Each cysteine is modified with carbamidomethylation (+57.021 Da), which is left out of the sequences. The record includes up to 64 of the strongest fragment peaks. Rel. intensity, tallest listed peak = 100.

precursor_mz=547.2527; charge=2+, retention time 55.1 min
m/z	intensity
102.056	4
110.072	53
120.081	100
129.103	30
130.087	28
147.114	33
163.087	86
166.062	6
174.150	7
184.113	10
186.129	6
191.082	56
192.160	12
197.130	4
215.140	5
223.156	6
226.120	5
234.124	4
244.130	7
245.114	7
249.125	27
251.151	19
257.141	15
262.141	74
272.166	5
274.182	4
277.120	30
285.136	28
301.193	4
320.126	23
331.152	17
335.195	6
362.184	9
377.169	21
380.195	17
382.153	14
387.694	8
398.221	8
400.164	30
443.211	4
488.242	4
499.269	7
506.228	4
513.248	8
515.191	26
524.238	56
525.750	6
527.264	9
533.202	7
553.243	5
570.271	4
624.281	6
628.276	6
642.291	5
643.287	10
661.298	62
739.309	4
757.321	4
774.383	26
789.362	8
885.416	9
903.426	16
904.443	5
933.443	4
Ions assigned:
  147.11 y1
  262.14 y2
  377.17 y3
  524.24 y4
  661.30 y5
  331.15 y5²⁺
  774.38 y6
  387.69 y6²⁺
  903.43 y7
  191.08 b1
  320.13 b2
  570.27 b4
  129.10 y1-H2O
  130.09 y1-NH3
  244.13 y2-H2O
  245.11 y2-NH3
  506.23 y4-H2O
  643.29 y5-H2O
  885.42 y7-H2O
  443.21 y7-H2O²⁺
  163.09 a1
  223.16 IH-CO internal
  251.15 IH internal
  257.14 HF-CO internal
  285.14 HF internal
  362.18 EIH-H2O internal
  380.20 EIH internal
  398.22 IHF internal
  400.16 HFD internal
  513.25 IHFD internal
  515.19 HFDD internal
  527.26 EIHF internal
  102.06 immonium E
  110.07 immonium H
  120.08 immonium F
Leading candidate: [+43.0058]-FEIHFDDK (prob. 99%)
Modifications: carbamylation on the N-terminus
Calculated mass: 1092.4876 Da
Precursor mass error: +2.9 ppm
Share of listed intensity explained: 81%
Source protein: Myomesin-1 (MYOM1, P52179)
Location: 403-410
Protein's organism: Homo sapiens
Neutral mass: 1092.491 Da
Residues whose order the peaks leave open: none

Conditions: The biological source of the sample is Homo sapiens. The sample: clinical group: histologically normal; time: adult; material: heart; extract: basic reversed-phase peptide fractionation; method: basic reversed-phase fractionation, LTQ Orbitrap Velos; fraction: 14. Proteins were proteolysed with trypsin. MS2 fragmentation method: HCD.